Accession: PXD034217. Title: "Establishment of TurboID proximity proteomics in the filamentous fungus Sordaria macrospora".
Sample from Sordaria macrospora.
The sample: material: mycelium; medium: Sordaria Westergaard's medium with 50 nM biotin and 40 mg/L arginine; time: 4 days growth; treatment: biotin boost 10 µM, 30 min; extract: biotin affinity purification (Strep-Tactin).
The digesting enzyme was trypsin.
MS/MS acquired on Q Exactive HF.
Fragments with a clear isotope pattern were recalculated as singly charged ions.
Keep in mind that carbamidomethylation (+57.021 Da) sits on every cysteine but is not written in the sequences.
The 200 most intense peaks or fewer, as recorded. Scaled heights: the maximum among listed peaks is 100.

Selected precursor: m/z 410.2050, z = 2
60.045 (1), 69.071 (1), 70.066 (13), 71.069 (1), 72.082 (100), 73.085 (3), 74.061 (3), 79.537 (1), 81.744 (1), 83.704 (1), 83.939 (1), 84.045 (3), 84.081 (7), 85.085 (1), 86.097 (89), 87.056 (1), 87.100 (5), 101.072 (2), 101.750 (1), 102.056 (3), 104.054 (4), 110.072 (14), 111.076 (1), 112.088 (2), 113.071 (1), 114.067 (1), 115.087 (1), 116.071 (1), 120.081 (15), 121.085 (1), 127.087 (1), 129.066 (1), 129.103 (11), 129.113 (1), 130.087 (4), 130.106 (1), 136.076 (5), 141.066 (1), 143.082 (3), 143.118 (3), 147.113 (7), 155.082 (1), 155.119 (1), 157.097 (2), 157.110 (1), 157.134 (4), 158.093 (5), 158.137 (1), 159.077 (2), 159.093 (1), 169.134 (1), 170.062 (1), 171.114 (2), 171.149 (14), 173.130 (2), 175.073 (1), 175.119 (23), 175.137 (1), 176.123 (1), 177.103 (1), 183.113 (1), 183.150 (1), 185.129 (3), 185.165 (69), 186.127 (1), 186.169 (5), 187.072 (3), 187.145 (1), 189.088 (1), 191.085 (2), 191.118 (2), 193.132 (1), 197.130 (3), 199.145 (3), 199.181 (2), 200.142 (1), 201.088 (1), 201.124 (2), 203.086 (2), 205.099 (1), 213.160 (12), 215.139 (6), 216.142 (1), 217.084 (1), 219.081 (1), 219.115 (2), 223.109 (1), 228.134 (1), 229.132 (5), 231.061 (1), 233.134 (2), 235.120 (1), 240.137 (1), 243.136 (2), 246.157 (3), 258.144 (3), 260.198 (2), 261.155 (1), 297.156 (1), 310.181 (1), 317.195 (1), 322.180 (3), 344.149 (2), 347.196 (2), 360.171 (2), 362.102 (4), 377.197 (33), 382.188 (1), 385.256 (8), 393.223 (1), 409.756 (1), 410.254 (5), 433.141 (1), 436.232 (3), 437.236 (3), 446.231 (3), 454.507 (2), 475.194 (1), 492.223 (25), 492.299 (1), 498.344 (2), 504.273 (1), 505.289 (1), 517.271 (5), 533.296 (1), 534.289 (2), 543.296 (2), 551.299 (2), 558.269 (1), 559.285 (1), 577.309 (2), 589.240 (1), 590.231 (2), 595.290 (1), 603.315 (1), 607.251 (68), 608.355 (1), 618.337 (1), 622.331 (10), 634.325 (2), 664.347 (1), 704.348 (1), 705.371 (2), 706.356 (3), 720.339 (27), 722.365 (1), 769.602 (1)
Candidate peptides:
1. VLDDMAR, probability 99%
Formula: C33H58N10O12S | Mass error: -0.2 ppm | Matched intensity: 66% | Source protein: UDP-N-acetylglucosamine diphosphorylase (SMACR_12608, A0A8S9A7S6) | Residues: 244-250 | Measured neutral mass: 818.395 Da | Stretches of unproven order: none
Peak identities: 175.12 is y1 | 246.16 is y2 | 377.20 is y3 | 492.22 is y4 | 607.25 is y5 | 720.34 is y6 | 213.16 is b2 | 157.11 is y1-18 | 158.09 is y1-17 | 229.13 is y2-17 | 360.17 is y3-17 | 475.19 is y4-17 | 589.24 is y5-18 | 590.23 is y5-17 | 185.17 is a2 | 203.09 is int MA | 231.06 is int DD | 344.15 is int LDD | 362.10 is int DDM | 433.14 is int DDMA | 72.08 is immonium V | 86.10 is immonium L/I | 104.05 is immonium M | 112.09 is immonium R-17 | 129.11 is immonium R | 73.09 is immonium V M+1 | 87.10 is immonium L/I M+1 | 176.12 is y1 M+1 | 186.17 is a2 M+1